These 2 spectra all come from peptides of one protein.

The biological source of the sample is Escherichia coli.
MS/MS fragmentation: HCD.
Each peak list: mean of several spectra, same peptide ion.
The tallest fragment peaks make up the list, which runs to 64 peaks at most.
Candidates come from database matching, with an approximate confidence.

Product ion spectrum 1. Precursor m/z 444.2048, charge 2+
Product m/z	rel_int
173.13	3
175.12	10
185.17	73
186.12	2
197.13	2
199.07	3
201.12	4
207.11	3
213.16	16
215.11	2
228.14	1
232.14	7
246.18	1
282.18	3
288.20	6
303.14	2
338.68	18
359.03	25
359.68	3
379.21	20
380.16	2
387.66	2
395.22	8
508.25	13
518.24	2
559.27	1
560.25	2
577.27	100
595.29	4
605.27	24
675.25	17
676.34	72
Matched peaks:
| m/z | ion |
|---|---|
| 577.27 | y5-H3PO4 |
| 185.17 | a2 |
| 676.34 | y6-H3PO4 |
| 379.21 | y3 |
| 338.68 | y6-H3PO4(2+) |
| 675.25 | y5 |
| 213.16 | b2 |
| 508.25 | y4 |
| 175.12 | y1 |
| 395.22 | p-H3PO4(2+) |
| 232.14 | y2 |
| 282.18 | b3-H3PO4 |
| 215.11 | y2-NH3 |
| 387.66 | y6(2+) |
| 380.16 | b3 |
Matches:
1. IVS[Phospho]EFGR (prob. 99%)

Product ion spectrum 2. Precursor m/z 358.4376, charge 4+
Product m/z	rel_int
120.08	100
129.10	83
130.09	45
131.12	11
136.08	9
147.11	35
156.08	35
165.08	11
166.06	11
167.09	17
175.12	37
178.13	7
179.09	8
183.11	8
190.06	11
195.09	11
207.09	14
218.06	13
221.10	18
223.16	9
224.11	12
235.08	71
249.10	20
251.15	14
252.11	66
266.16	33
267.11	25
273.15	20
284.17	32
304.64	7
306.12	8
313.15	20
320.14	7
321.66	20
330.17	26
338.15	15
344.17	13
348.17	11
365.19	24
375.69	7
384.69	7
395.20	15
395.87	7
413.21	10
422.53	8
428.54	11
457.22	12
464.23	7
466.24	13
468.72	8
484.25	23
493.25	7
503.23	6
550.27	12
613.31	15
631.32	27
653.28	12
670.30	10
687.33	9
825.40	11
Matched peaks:
| m/z | ion |
|---|---|
| 120.08 | imm F |
| 129.10 | y1-H2O |
| 130.09 | y1-NH3 |
| 147.11 | y1 |
| 266.16 | y2-H2O |
| 284.17 | y2 |
| 631.32 | y5 |
| 330.17 | y11(4+) |
| 365.19 | b3 |
| 484.25 | y4 |
| 613.31 | y5-H2O |
| 338.15 | int(AEH) |
| 395.20 | y3-H2O |
| 466.24 | y4-H2O |
| 348.17 | b3-NH3 |
| 825.40 | y7 |
| 468.72 | y8-NH3(2+) |
| 375.69 | y6-H2O(2+) |
| 493.25 | int(NHLQ) |
| 320.14 | int(AEH-H2O) |
| 384.69 | y6(2+) |
Matches:
1. INHLQGHFAEHK (prob. 99%)

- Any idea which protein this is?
  Small ribosomal subunit protein uS15 (rpsO, P0ADZ4).

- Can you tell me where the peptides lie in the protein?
  IVSEFGR (11-17), INHLQGHFAEHK (36-47).

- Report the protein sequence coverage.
  The protein has 89 residues and they cover 19 of them (21%).